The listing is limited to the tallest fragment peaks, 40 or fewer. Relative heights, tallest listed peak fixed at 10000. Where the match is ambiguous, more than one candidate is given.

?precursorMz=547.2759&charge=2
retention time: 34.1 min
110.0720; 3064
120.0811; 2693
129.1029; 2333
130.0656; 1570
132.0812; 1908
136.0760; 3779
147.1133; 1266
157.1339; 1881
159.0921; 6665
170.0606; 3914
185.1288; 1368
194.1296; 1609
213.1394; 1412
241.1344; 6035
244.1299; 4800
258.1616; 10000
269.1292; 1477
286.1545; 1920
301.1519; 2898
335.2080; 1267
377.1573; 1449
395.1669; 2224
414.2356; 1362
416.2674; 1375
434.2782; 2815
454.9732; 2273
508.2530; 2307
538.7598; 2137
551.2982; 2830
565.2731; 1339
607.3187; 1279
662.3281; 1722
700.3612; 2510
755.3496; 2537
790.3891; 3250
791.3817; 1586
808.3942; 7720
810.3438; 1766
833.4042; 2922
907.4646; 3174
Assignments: y2 +PQ = 244.13, y3 +G = 301.15, y4 +L = 414.24, y5 +H = 551.30, y7 +EQ = 808.39, y8 +V = 907.46, b2 +WV = 286.15, y6-NH3 = 662.33, y7-H2O = 790.39, b7-NH3 = 833.40, a2 = 258.16, precursor-NH3++ = 538.76, EQH-H2O internal = 377.16, EQH internal = 395.17, EQHL internal = 508.25, imm. H = 110.07, imm. W = 159.09
Top candidate: WVEQHLGPQ, probability 99%
Mods: none
Elemental formula: C50H72N14O14
Calculated mass: 1092.5352 Da
Backbone bonds with an ion: 6 of 8
From protein: 5'(3')-deoxyribonucleotidase, cytosolic type (NT5C, Q8TCD5)
Protein positions: 115-123
Protein's organism: Homo sapiens
Order not fixed by the main ion series: E3-Q4, P8-Q9

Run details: Organism(s): Homo sapiens. Tandem mass spectra were obtained by HCD.